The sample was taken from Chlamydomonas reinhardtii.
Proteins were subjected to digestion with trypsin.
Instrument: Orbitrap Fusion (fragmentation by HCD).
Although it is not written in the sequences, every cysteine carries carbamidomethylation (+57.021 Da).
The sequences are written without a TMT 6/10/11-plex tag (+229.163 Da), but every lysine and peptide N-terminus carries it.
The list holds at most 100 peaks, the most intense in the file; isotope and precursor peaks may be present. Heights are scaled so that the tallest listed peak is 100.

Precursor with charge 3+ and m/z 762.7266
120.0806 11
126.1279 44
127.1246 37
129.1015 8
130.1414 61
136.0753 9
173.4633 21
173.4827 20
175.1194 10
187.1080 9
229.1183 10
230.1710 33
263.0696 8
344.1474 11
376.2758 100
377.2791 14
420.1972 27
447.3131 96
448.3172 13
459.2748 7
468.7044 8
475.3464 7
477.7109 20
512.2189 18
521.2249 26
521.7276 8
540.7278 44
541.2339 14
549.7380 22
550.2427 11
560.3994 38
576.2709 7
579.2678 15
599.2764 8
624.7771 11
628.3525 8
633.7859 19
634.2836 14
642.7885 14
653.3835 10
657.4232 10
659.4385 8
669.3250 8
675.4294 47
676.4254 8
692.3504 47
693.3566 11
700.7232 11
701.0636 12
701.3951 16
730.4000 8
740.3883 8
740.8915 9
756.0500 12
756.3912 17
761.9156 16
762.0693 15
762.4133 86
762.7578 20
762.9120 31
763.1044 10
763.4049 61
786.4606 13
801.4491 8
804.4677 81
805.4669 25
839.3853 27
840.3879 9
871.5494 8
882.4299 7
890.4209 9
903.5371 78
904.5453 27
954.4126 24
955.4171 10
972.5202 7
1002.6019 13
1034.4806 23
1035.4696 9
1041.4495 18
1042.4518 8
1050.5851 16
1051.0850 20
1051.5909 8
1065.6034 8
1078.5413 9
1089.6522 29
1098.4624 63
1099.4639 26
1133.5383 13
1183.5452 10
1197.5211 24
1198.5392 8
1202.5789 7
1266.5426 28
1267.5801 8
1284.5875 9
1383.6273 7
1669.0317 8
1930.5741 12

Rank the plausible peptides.
M[+15.9949]SDIM[+15.9949]DSGVSVVEDLAK [99%]

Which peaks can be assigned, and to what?
126.1279 reporter ion
127.1246 reporter ion
130.1414 reporter ion
187.1080 int. VS
229.1183 int. DI
230.1710 tag ion
263.0696 int. M[+15.9949]D
344.1474 int. VED
376.2758 y1
377.2791 y1 iso1
447.3131 y2
448.3172 y2 iso1
560.3994 y3
579.2678 b3
628.3525 b4-CH4SO
657.4232 y4-H2O
675.4294 y4
692.3504 b4
693.3566 b4 iso1
786.4606 y5-H2O
804.4677 y5
805.4669 y5 iso1
839.3853 b5
840.3879 b5 iso1
903.5371 y6
904.5453 y6 iso1
954.4126 b6
955.4171 b6 iso1
1002.6019 y7
1041.4495 b7
1042.4518 b7 iso1
1089.6522 y8
1098.4624 b8
1099.4639 b8 iso1
1133.5383 b9-CH4SO
1197.5211 b9
1266.5426 b10-H2O
1284.5875 b10
1383.6273 b11

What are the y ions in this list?
y1, y2, y3, y4, y5, y6, y7 and y8.

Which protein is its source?
SM/Sec1-family protein (CHLRE_11g467699v5, A0A2K3D7R4), residues 47 to 63.